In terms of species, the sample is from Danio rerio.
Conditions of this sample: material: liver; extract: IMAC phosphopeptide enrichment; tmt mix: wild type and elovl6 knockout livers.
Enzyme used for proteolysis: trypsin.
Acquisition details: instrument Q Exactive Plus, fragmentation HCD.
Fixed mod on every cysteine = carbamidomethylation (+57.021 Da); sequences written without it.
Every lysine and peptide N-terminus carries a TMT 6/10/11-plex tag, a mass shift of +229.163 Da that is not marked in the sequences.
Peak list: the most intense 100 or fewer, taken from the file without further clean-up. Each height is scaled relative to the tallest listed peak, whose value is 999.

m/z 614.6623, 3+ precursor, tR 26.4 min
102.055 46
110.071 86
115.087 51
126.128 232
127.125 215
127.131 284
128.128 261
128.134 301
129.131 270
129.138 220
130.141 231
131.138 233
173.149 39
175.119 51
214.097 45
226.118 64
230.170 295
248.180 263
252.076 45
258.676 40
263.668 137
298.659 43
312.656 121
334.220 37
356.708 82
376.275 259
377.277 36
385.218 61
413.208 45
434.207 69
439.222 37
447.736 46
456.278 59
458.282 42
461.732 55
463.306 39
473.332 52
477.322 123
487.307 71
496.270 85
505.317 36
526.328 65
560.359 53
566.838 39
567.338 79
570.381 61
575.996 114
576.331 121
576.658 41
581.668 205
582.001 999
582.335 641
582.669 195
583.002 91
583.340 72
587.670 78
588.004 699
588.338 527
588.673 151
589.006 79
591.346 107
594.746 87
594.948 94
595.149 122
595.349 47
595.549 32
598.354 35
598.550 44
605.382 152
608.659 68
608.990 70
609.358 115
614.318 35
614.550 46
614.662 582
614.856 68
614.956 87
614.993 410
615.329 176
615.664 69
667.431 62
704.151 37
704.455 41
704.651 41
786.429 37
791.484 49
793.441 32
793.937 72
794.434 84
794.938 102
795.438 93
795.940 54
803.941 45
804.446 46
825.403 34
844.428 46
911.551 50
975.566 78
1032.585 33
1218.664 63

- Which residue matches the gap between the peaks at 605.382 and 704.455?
  Delta = 99.073; match: valine (V) (residue mass 99.068).

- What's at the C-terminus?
  Lysine, K.

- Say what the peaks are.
  582.001 is parent-H3PO4³⁺; 582.335 is parent-H3PO4³⁺ isotope; 614.662 is parent³⁺; 614.993 is parent³⁺ isotope; 128.134 is tag reporter; 230.170 is whole tag; 127.131 is tag reporter; 129.131 is tag reporter; 128.128 is tag reporter; 376.275 is y1; 131.138 is tag reporter; 126.128 is tag reporter; 130.141 is tag reporter; 129.138 is tag reporter; 127.125 is tag reporter; 582.669 is parent-H3PO4³⁺ 2nd isotope; 615.329 is parent³⁺ 2nd isotope; 605.382 is y3; 263.668 is b3-H3PO4²⁺; 477.322 is y2; 312.656 is b3²⁺; 583.002 is parent-H3PO4³⁺ 3rd isotope; 356.708 is b4-H3PO4²⁺; 975.566 is y7; 608.990 is parent-H2O³⁺ isotope; 434.207 is b5²⁺; 615.664 is parent³⁺ 3rd isotope; 608.659 is parent-H2O³⁺; 526.328 is b3-H3PO4; 1218.664 is y9; 385.218 is b5-H3PO4²⁺; 791.484 is y5; 704.455 is y4; 377.277 is y1 isotope; 1032.585 is y8

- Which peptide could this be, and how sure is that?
  GRT(+79.97)WGPSSVQTK
Conf.: 99%
Other contenders: -